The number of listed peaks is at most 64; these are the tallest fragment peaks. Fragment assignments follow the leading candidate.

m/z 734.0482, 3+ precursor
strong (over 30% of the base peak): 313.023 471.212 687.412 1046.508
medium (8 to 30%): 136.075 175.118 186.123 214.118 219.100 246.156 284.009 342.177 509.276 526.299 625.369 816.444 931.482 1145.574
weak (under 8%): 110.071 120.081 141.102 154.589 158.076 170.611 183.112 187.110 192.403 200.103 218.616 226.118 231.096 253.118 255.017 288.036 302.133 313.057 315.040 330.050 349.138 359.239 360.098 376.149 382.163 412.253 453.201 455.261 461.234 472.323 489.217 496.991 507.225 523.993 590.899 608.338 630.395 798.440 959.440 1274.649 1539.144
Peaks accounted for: 175.12: y1 +R; 246.16: y2 +A; 359.24: y3 +I; 472.32: y4 +L; 630.40: y6 +GT; 687.41: y7 +G; 931.48: y9 +DE; 1046.51: y10 +D; 1145.57: y11 +V; 214.12: b2 +NV; 342.18: b3 +Q; 455.26: b4 +L; 526.30: b5 +A; 625.37: b6 +V; 798.44: y8-18; 509.28: b5-17; 608.34: b6-17; 186.12: a2; 200.10: int. AQ; 231.10: int. TE; 302.13: int. TEA; 412.25: int. VQLA
Rank 1: NVQLAVTEAQVDDEGGTLIAR via the M+1 peak [0.90]
Modifications: none; Formula: C92H155N27O35; Theoretical neutral mass: 2198.1179 Da; Matched intensity: 53%; Bond coverage: 14 of 20; Source protein: Zinc finger FYVE domain-containing protein 1 (ZFYVE1, Q9HBF4); Residues: 659-679; Species: Homo sapiens; Measured neutral mass: 2199.123 Da (M+1 peak); Residues the ladder does not order: N1-V2, T7-Q10, D13-E14, G16-T17

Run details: The analysed material came from Homo sapiens. Digestion was done with trypsin. Fragmentation = HCD.